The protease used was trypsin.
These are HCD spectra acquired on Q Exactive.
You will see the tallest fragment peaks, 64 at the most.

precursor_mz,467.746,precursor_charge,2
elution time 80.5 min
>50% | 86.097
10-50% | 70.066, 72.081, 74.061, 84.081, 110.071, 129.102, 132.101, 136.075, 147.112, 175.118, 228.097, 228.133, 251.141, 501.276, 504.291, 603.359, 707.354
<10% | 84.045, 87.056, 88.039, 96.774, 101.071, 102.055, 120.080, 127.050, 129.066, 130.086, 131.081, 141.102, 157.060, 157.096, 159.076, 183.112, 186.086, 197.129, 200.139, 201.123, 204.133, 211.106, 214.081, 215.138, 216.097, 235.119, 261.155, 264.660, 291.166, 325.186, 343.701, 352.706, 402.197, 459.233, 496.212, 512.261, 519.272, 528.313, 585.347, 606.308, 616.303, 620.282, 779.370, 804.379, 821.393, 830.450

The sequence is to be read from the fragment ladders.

Precursor m/z = 467.746, charge = 2+, neutral mass = 933.477 Da.

The y series goes from the C-terminus, and its starting value is water plus a proton (19.018):
y1 147.112: +128.094 = K
y2 204.133: +57.021 = G
y3 291.166: +87.033 = S
y5 519.272: +228.106 = possibly D + L/I, or E + V, or M + P
y6 606.308: +87.036 = S
y7 707.354: +101.046 = T
y8 821.393: +114.039 = N
Last y ion to whole peptide (MH+): 113.09 = L/I

Partial sequence: LNTS(228.106 Da)SGK. L is written for L/I.

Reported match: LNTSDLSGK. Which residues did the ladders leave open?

228.106 = DL (calculated 228.111)
Total: 933.477 Da calculated, 933.477 Da from the precursor.

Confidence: firm, 99%
Fragment matches: {"86.097": "imm L/I", "129.102": "y1-18", "74.061": "imm T", "84.081": "imm K-17", "707.354": "y7", "228.133": "b2", "147.112": "y1", "821.393": "y8", "606.308": "y6", "87.056": "imm N", "402.197": "y8-18^2", "130.086": "y1-17", "204.133": "y2", "459.233": "p-17^2", "291.166": "y3", "804.379": "y8-17", "211.106": "b2-17", "88.039": "imm D", "200.139": "a2", "519.272": "y5"}